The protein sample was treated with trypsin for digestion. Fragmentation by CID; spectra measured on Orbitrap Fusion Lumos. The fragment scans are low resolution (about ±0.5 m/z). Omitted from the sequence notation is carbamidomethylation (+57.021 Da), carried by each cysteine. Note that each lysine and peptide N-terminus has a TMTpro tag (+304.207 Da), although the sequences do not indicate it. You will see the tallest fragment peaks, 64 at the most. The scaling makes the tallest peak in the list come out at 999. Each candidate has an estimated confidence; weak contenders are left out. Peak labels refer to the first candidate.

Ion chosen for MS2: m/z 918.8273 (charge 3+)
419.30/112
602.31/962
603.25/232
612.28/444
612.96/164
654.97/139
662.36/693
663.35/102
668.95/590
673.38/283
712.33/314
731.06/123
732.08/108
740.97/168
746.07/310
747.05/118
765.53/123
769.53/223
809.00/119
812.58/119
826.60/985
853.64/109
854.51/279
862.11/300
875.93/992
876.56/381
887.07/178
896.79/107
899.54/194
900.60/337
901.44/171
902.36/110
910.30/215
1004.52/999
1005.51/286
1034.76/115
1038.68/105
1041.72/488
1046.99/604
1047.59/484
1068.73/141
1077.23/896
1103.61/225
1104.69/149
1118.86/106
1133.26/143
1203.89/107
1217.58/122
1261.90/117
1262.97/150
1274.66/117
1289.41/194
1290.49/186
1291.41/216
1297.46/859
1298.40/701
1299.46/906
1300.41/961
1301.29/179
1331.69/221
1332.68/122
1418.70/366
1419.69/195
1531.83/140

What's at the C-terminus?
Arginine, written R.

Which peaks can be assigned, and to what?
y10	1004.52
b12 2+	875.93
b11 2+	826.60
y6	602.31
b16 2+	1077.23
b4	662.36
y18 2+	1046.99
b7 2+	668.95
b15 2+	1041.72
b6 2+	612.28
y15	1418.70
b8 2+	712.33
y10 isotope	1005.51
y7	673.38
y6 isotope	603.25
y11	1103.61
b10 2+	769.53
y14	1331.69
y15 isotope	1419.69
y9-H2O	899.54
b9 2+	740.97
y20 2+	1133.26
y16	1531.83
y12	1217.58
y14 isotope	1332.68
y13	1274.66
b1	419.30
b19 2+	1203.89
b4 isotope	663.35

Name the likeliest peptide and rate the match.
NAGDKEISGGNVSPFAPGVSSR, confident